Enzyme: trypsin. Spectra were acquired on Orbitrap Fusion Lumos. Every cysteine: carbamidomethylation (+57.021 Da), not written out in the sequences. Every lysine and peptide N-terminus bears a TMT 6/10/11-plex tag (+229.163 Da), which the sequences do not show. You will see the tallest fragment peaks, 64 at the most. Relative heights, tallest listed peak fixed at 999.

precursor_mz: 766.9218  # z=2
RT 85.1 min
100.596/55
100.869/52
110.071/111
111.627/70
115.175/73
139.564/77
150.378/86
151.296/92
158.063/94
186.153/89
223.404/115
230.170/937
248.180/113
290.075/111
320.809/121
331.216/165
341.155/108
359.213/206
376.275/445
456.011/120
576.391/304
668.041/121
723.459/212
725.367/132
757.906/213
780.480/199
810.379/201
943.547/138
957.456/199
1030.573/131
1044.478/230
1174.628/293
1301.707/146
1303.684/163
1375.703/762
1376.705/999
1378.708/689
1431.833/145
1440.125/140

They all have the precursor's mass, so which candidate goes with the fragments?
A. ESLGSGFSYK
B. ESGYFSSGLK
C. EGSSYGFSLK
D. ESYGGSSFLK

C.

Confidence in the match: 99%
Ion assignments: {"whole tag": 230.170, "a1": 331.216, "b1": 359.213, "y1": 376.275, "y3": 576.391, "y4": 723.459, "parent-H2O++": 757.906, "y5": 780.480, "b6": 810.379, "y6": 943.547, "b7": 957.456, "y7": 1030.573, "b8": 1044.478, "y9": 1174.628}